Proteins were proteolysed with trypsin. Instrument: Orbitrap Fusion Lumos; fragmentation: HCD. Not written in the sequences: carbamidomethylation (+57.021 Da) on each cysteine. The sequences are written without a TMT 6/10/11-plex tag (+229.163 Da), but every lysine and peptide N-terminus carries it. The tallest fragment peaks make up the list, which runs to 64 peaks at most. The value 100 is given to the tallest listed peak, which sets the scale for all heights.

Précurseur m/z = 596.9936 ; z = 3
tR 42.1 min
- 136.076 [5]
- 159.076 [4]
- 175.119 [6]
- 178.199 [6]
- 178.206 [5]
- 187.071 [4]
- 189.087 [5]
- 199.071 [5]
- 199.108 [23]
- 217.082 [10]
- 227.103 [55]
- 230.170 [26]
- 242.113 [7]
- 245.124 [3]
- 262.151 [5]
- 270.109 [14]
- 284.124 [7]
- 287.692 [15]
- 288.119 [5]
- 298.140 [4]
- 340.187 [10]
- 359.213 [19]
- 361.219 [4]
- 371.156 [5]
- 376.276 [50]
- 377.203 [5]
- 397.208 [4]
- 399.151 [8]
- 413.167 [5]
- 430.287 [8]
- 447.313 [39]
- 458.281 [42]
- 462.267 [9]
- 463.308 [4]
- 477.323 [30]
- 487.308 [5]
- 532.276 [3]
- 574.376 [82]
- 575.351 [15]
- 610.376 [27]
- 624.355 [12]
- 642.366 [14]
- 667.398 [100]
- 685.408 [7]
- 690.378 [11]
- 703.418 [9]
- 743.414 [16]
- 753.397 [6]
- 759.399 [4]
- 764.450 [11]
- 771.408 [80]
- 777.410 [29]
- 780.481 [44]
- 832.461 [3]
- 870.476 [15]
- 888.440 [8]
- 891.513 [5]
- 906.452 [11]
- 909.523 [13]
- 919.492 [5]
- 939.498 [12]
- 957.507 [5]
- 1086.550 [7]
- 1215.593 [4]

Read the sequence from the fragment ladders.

A neutral mass of 1787.959 Da follows from the precursor at m/z 596.9936 with charge 3+.

y series, C-terminal residue first, counted from water plus a proton (19.018):
y1 376.276: +357.258 = K(+229.16)
y2 477.323: +101.047 = T
y3 574.376: +97.053 = P
y4 703.418: +129.042 = E
y5 832.461: +129.043 = E
y6 919.492: +87.031 = S
Remaining mass between the last y ion and MH+: 869.47 = an open gap

For the b series, read from the N-terminus and start from a proton (1.007):
b1 359.213: +358.206 = E with the terminal +229.16
b2 458.281: +99.068 = V
b4 642.366: +184.085 = a gap consistent with P + S
b5 771.408: +129.042 = E
b6 870.476: +99.068 = V
b7 957.507: +87.031 = S
b8 1086.550: +129.043 = E
b9 1215.593: +129.043 = E
Spacing between the final b ion and MH+ minus water: 555.36 = an open gap

These singly charged ions give only part of the sequence: EV<gap 184.085>EVSEEPTK.

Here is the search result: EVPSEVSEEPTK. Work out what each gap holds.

PS accounts for the 184.085 gap (calc. 184.085).
Its calculated mass is 1787.956 Da, and the precursor gives 1787.959.

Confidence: 0.99
Annotation:
mz,ion
189.087,int(SE-CO)
199.071,int(SE-H2O)
199.108,int(PT)
217.082,int(SE)
227.103,int(EP)
230.170,cleaved tag
287.692,y3^2
359.213,b1
376.276,y1
430.287,a2
458.281,b2
477.323,y2
574.376,y3
624.355,b4-H2O
642.366,b4
685.408,y4-H2O
703.418,y4
743.414,a5
753.397,b5-H2O
771.408,b5
832.461,y5
870.476,b6
919.492,y6
939.498,b7-H2O
957.507,b7
1086.550,b8
1215.593,b9